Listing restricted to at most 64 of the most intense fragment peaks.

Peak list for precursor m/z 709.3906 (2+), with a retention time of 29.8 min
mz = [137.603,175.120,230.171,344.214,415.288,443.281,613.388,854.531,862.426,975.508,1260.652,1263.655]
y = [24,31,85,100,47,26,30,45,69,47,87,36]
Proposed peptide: (+229.16)-NVIGLQMGSNR [0.99]
PTMs: a TMT 6/10/11-plex tag on the N-terminus; Calculated mass: 1416.7710 Da; Mass error: -3.1 ppm; Explained intensity: 77%; Bond coverage: 6 of 10; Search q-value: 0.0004; Protein: Transgelin (tagln, A0A8M9QHD6); Position in protein: 177-187; Neutral mass: 1416.767 Da
Identified fragments:
175.120,y1 +R
862.426,y8
975.508,y9 +I
344.214,b1 +(+229.16)-N
443.281,b2 +V
613.388,b4 +IG
854.531,b6 +LQ
415.288,a2
230.171,whole tag

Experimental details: organism=Danio rerio. Experimental condition: material: testis; time: 21 days exposure. Proteins were cut into peptides with trypsin. Instrument | Q Exactive.